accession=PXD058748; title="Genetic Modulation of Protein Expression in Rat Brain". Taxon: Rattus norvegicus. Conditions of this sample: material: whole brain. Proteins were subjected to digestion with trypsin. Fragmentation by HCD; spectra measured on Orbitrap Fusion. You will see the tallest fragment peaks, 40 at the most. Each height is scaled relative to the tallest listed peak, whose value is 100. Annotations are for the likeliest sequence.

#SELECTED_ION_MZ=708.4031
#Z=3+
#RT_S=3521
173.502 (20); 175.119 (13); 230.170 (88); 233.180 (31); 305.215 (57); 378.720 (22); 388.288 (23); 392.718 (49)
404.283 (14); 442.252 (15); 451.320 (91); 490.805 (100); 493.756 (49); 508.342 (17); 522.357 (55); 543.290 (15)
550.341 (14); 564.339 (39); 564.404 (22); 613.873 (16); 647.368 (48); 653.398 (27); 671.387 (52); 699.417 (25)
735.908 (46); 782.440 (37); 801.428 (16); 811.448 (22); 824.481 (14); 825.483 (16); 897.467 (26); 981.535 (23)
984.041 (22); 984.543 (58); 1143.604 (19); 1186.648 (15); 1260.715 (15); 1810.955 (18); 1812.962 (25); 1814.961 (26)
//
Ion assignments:
m/z 451.320: y(1)
m/z 522.357: y(2)
m/z 653.398: y(3)
m/z 782.440: y(4)
m/z 897.467: y(5)
m/z 1143.604: y(7)
m/z 490.805: b(3) 2+
m/z 564.339: b(4) 2+
m/z 613.873: b(5) 2+
m/z 671.387: b(6) 2+
m/z 735.908: b(7) 2+
m/z 801.428: b(8) 2+
m/z 305.215: whole tag
ID: [+304.2071]-K[+304.2071]QDFVDEMAK[+304.2071] (confident, 99%)
Chemical formula: C76[13C]21H158N16[15N]6O27S | Mass error: -1.9 ppm | Intensity explained: 45% | Bonds covered: 7 of 9 | Protein: Vascular cell adhesion protein 1 (Vcam1, P29534) | Location: 161-170 | Residues whose order the peaks leave open: K1-D3